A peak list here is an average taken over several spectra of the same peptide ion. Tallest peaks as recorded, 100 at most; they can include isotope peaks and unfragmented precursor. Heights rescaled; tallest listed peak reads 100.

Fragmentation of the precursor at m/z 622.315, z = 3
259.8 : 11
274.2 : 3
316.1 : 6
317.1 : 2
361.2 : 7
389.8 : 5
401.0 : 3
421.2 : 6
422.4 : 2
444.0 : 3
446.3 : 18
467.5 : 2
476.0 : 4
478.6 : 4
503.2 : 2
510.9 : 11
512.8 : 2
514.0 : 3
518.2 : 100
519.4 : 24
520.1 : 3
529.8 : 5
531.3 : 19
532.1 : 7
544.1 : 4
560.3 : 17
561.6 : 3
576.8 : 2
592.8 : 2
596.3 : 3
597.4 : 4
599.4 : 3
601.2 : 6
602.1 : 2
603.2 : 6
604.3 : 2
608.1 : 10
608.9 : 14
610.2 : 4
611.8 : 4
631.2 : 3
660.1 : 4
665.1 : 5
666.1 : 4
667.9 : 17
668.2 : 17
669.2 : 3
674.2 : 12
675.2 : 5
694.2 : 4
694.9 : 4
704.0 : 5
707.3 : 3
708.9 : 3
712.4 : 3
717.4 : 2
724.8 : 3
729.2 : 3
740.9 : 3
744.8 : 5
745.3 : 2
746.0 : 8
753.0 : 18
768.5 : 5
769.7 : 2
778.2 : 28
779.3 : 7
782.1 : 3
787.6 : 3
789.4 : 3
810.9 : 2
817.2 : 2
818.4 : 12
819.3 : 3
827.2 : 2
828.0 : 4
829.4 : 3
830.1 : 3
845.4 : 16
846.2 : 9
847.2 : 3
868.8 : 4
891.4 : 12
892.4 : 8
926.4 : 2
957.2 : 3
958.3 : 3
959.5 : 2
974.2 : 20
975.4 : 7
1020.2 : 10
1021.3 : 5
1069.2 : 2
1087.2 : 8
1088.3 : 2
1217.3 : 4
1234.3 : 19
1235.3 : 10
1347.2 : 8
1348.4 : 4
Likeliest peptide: NDMGLTNVEIM(+15.99)IPFVR, secure, 99%
Modified residues: oxidation on M11; Taxon: Escherichia coli; Order not shown by the fragments: N1-D2, G4-L5, T6-N7, P13-R16
Labelled peaks: 259.8 y4(2+), 446.3 y7(2+), 510.9 y8(2+), 518.2 y4, 560.3 y9(2+), 608.1 y10-H2O(2+), 631.2 y5, 668.2 y11(2+), 674.2 b12(2+), 746.0 b7, 753.0 y13(2+), 778.2 y6, 779.3 y6 13C, 818.4 y14(2+), 891.4 y7, 892.4 y7 13C, 974.2 b9, 1020.2 y8, 1021.3 y8 13C, 1087.2 b10, 1088.3 b10 13C, 1234.3 b11, 1235.3 b11 13C, 1347.2 b12

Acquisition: Taxonomy: Escherichia coli. The data were collected using CID fragmentation. Fragment tolerance: 0.5 m/z.